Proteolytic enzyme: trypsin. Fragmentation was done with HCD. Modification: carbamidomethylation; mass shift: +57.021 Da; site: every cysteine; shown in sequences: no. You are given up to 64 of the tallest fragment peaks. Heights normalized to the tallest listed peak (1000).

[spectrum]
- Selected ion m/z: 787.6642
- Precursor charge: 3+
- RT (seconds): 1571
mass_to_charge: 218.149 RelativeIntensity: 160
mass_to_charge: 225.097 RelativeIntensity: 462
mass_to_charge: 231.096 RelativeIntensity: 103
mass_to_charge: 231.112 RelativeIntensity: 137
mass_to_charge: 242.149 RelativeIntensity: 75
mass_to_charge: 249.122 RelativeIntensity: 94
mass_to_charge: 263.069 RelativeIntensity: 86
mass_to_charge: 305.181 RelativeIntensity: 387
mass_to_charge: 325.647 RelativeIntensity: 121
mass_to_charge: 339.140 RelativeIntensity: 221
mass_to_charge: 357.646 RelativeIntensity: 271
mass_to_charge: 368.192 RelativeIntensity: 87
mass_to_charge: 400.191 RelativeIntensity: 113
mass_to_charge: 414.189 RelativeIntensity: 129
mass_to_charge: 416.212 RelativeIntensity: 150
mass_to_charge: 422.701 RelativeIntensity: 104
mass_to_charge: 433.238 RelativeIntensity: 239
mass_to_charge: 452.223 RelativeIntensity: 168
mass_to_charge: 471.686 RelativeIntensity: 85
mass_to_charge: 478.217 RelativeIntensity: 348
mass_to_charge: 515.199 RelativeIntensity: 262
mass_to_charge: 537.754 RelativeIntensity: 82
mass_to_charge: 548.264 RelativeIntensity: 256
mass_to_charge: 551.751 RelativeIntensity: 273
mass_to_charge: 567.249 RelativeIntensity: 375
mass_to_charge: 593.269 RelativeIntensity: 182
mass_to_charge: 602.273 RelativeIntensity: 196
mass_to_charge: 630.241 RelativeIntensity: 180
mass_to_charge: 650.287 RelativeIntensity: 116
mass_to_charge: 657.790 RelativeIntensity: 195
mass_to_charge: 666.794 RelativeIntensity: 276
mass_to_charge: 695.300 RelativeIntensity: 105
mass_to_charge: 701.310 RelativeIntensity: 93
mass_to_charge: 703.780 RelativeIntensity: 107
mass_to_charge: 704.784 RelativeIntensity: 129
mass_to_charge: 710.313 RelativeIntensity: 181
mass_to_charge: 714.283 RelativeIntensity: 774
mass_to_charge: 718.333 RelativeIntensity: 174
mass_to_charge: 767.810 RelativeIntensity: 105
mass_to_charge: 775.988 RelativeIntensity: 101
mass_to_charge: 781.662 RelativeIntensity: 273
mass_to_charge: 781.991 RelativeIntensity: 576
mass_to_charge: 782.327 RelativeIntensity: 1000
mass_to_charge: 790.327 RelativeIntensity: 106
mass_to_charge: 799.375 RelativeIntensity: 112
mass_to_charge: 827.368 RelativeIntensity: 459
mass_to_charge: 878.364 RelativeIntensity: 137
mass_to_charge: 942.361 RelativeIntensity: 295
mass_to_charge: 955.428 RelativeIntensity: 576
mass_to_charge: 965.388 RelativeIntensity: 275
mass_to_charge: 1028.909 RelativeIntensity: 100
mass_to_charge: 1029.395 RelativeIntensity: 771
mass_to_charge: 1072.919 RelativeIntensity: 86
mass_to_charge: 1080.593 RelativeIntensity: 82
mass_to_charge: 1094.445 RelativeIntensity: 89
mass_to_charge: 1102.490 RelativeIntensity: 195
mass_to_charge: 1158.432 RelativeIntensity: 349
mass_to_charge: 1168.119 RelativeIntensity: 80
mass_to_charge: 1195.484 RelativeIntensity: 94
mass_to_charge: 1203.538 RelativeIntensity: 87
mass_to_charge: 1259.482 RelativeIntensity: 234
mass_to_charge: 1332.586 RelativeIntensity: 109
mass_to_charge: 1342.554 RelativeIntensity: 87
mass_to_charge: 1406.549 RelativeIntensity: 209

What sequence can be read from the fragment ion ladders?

The precursor m/z of 787.6642 at charge 3+ translates to a neutral mass of 2359.971 Da.

y-ion ladder, read starting at the C-terminus, from H2O plus a proton (19.018):
y2 218.149: +199.131 = a mass that would fit A + K
y3 305.181: +87.032 = S
y4 433.238: +128.057 = Q
y5 548.264: +115.026 = D
y6 695.300: +147.036 = M(+15.99)
y7 782.327: +87.027 = S
y8 942.361: +160.034 = C(+57.02)
y9 1029.395: +87.034 = S
y10 1158.432: +129.037 = E
y11 1259.482: +101.050 = T
y12 1406.549: +147.067 = F
Last y ion to MH+: 954.43 = a gap, left open

The b ions, taken from the N-terminus, build up from a proton (1.007):
b2 225.097: +224.090 = a mass that would fit H + S
b3 339.140: +114.043 = N
b4 452.223: +113.083 = L/I
b5 567.249: +115.026 = D
b6 714.283: +147.034 = M(+15.99)
b7 827.368: +113.085 = L/I
b8 955.428: +128.060 = Q
b9 1102.490: +147.062 = F
b10 1203.538: +101.048 = T
b11 1332.586: +129.048 = E

Putting the steps together: <224.090>NLDM[Oxidation]LQFTESCSM[Oxidation]DQS<199.131>. This is not a full sequence. Leu and Ile weigh the same, so both are written L.

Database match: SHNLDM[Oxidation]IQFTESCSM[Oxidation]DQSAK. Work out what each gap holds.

224.090: SH, 224.091 by calculation
199.131: AK, 199.132 by calculation
Peptide mass: 2359.972 Da (calculated).

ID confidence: confident
Assigned peaks:
- y7, 782.327
- b6, 714.283
- y9, 1029.395
- b8, 955.428
- precursor-NH3 3+, 781.991
- b2, 225.097
- b7, 827.368
- y3, 305.181
- b5, 567.249
- y10, 1158.432
- b8 2+, 478.217
- y8, 942.361
- b11 2+, 666.794
- b9 2+, 551.751
- precursor-H2O 3+, 781.662
- b6 2+, 357.646
- y9 2+, 515.199
- y5, 548.264
- y4, 433.238
- y11, 1259.482
- b3, 339.140
- y12, 1406.549
- b10 2+, 602.273
- b9, 1102.490
- b11-H2O 2+, 657.790
- b10-H2O 2+, 593.269
- b12 2+, 710.313
- y11 2+, 630.241
- y7-CH4SO, 718.333
- b4, 452.223
- y2, 218.149
- y4-NH3, 416.212
- internal-FT-H2O, 231.112
- y8-CH4SO, 878.364
- b7 2+, 414.189
- b6-CH4SO, 650.287
- a7, 799.375
- b11, 1332.586
- y12 2+, 703.780
- b13 2+, 790.327
- y13 2+, 767.810
- y6, 695.300
- internal-TE, 231.096
- b17 2+, 1028.909
- y11-CH4SO, 1195.484
- internal-FT, 249.122
- b12-H2O 2+, 701.310
- y12-CH4SO, 1342.554
- b10, 1203.538
- internal-DM[Oxidation], 263.069
- y8 2+, 471.686
- internal-IQ, 242.149